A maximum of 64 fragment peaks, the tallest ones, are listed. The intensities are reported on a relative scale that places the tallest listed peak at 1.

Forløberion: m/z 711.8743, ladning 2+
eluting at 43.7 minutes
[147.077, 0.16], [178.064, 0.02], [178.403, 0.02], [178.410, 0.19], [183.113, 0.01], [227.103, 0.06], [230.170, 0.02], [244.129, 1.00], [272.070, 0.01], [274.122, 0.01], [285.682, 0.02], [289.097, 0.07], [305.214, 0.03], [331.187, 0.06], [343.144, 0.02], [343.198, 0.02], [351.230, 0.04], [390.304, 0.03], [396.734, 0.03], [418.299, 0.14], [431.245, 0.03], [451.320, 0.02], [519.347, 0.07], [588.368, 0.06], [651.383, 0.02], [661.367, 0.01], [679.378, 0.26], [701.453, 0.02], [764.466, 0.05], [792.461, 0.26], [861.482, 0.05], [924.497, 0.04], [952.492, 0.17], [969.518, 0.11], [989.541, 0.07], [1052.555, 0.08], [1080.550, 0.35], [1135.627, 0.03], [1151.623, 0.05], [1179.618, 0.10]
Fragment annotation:
ion	m/z
y1	147.077
y2-NH3	227.103
y2	244.129
internal C(+57.02)L	274.122
internal C(+57.02)Q	289.097
cleaved tag	305.214
y3	343.198
a1	390.304
b1	418.299
b2	519.347
a3	651.383
b3-H2O	661.367
b3	679.378
a4	764.466
b4	792.461
a5	924.497
b5	952.492
a6	1052.555
b6	1080.550
a7	1151.623
b7	1179.618
Shortlist:
1. (+304.21)-ITC(+57.02)LC(+57.02)QVPQ (confidence 99%)
PTMs: a TMTpro tag on the N-terminus, carbamidomethylation on C3 and carbamidomethylation on C5
Theoretical neutral mass: 1421.7331 Da
Precursor mass error: +0.6 ppm
Bond coverage: 8 of 8
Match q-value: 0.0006
Precursor neutral mass: 1421.734 Da
Cleavage: one end was not made by the enzyme
Order not fixed by the main ion series: none

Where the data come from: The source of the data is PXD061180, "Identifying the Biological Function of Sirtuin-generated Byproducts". The sample was prepared from Homo sapiens. Recorded for this sample: strain: HCT116; material: cell lysate; extract: soluble fraction after 48-58 °C heat gradient; multiplexed treatments: water control, O-acetyl-ADP-ribose, ADP-ribose, nicotinamide, NAD, AMP (1 mM each). The proteins were cleaved with trypsin. Acquisition: HCD on Orbitrap Fusion Lumos.